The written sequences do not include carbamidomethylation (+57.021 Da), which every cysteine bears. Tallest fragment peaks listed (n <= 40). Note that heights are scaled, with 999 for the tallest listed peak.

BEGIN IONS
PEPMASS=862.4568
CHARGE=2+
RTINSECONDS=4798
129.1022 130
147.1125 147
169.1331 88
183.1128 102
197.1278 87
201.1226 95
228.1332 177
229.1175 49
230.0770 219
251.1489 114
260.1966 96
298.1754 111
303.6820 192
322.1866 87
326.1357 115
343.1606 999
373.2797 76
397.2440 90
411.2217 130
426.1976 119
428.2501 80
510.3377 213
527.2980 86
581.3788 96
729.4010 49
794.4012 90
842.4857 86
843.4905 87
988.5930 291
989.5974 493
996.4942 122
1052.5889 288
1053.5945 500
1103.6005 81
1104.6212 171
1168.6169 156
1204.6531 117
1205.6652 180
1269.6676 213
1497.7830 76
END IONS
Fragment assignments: y1-H2O (129.1022), y1 (147.1125), b2 (228.1332), y2 (260.1966), internal LAH (322.1866), b3-NH3 (326.1357), b3 (343.1606), y3 (373.2797), y4 (510.3377), y5 (581.3788), y9-CH4SO (988.5930), y9 (1052.5889)
Top hit: INDLTDPNM(ox)LAHLLK
Probability: 0.99
Calculated monoisotopic mass: 1722.8975 Da | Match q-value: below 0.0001 | Protein: Glyceraldehyde-3-phosphate dehydrogenase (gapC, Q8DVV3) | Residues: 32-46 | Neutral mass: 1722.899 Da | Residues whose order the peaks leave open: I1-N2, L4-D6, P7-L10

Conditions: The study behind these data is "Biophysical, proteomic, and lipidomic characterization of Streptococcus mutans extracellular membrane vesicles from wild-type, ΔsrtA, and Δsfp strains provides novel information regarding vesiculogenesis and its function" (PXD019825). Sample: Streptococcus mutans serotype C. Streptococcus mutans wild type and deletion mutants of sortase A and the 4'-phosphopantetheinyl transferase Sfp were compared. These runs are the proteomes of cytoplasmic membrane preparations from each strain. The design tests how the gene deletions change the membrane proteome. Conditions of this sample: material: cytoplasmic membrane; medium: Terleckyj defined medium; genotype: wild type. Enzymatic digestion was performed using trypsin. Instrument | Q Exactive HF.